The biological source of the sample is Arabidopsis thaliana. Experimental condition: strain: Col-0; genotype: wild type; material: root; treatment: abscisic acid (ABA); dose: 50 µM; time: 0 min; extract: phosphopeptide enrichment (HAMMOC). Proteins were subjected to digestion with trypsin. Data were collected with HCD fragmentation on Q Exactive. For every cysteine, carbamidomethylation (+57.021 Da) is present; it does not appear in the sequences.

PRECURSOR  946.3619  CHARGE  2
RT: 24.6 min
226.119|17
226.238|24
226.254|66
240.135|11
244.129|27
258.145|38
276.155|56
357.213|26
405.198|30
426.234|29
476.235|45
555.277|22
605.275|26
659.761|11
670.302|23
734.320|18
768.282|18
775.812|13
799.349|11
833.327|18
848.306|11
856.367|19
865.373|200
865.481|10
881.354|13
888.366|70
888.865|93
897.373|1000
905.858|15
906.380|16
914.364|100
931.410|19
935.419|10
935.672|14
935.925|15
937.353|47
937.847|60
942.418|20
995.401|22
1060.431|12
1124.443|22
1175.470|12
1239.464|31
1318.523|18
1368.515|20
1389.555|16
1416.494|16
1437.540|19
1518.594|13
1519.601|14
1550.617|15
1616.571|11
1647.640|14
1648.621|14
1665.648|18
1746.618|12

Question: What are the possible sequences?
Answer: KDLS(ph)EDENM(ox)EEAEEK
Estimated probability: 99%

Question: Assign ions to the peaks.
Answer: y(2) (276.155) | y(3) (405.198) | y(4) (476.235) | y(5) (605.275) | y(6) (734.320) | y(7) (881.354) | y(8) (995.401) | y(9) (1124.443) | y(10) (1239.464) | y(11) (1368.515) | b(2) (244.129) | b(3) (357.213) | b(6) (768.282) | b(11) (1416.494) | b(13) (1616.571) | y(2)-H2O (258.145) | y(10)-CH4SO (1175.470) | y(12)-H3PO4 (1437.540) | y(13)-H3PO4 (1550.617) | y(13)-H3PO4²⁺ (775.812) | y(14)-H3PO4 (1665.648) | y(14)-H3PO4²⁺ (833.327) | b(2)-H2O (226.119) | b(4)-H3PO4 (426.234) | b(5)-H3PO4 (555.277) | b(6)-H3PO4 (670.302) | b(7)-H3PO4 (799.349) | b(9)-H3PO4 (1060.431) | b(11)-H3PO4 (1318.523) | b(11)-H3PO4²⁺ (659.761) | b(12)-H3PO4 (1389.555) | b(13)-H3PO4 (1518.594) | b(14)-H3PO4 (1647.640) | p-H3PO4²⁺ (897.373) | p-CH4SO²⁺ (914.364) | p-H2O²⁺ (937.353) | p-NH3²⁺ (937.847) | b(13)-H3PO4 isotope (1519.601)

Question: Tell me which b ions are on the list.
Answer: b2, b3, b6, b11 and b13.

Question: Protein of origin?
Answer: LOW protein: zinc finger CCCH domain protein (MYN8.5, Q9LV05), residues 1114 to 1128; the same sequence is also encoded elsewhere (other genes: 3).